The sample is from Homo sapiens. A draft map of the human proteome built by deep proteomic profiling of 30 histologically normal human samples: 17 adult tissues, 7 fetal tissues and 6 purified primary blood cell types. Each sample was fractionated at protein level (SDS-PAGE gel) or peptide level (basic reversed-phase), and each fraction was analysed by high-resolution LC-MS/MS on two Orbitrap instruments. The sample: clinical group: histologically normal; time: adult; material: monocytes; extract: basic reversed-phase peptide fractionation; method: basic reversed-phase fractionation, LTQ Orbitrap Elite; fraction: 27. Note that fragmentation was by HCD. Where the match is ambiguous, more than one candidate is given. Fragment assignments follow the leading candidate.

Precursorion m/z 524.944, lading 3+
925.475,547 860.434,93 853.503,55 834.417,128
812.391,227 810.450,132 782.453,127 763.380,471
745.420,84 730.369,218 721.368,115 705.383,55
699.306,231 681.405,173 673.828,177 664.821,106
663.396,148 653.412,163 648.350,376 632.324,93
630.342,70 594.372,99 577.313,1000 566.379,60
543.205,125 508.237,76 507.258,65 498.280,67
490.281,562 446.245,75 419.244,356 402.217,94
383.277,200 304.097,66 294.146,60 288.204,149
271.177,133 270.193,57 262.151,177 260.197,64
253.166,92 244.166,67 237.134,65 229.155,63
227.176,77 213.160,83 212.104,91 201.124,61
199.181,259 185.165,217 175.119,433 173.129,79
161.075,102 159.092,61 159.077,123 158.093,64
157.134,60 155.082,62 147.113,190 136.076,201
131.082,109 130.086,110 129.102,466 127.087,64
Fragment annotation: 175.119: y(1) +R, 288.204: y(2) +L, 419.244: y(3) +M, 490.281: y(4) +A, 577.313: y(5) +S, 648.350: y(6) +A, 763.380: y(7) +D, 673.828: y(13)(2+), 730.369: y(14)(2+) +L, 227.176: b(2) +IL, 383.277: b(3) +R, 594.372: b(6) +PGG, 681.405: b(7) +S, 810.450: b(8) +E, 925.475: b(9) +D, 158.093: y(1)-NH3, 270.193: y(2)-H2O, 271.177: y(2)-NH3, 402.217: y(3)-NH3, 630.342: y(6)-H2O, 664.821: y(13)-H2O(2+), 721.368: y(14)-H2O(2+), 663.396: b(7)-H2O, 199.181: a(2), 566.379: a(6), 653.412: a(7), 782.453: a(8), 127.087: int(PG-CO), 131.082: int(AS-CO), 155.082: int(PG), 159.077: int(AS), 212.104: int(PGG), 543.205: int(PGGSED)
Candidates:
  ILRPGGSEDASAMLR (99%)
PTMs: none
Backbone bonds with an ion: 12 of 14
Organism: Homo sapiens
Measured neutral mass: 1571.810 Da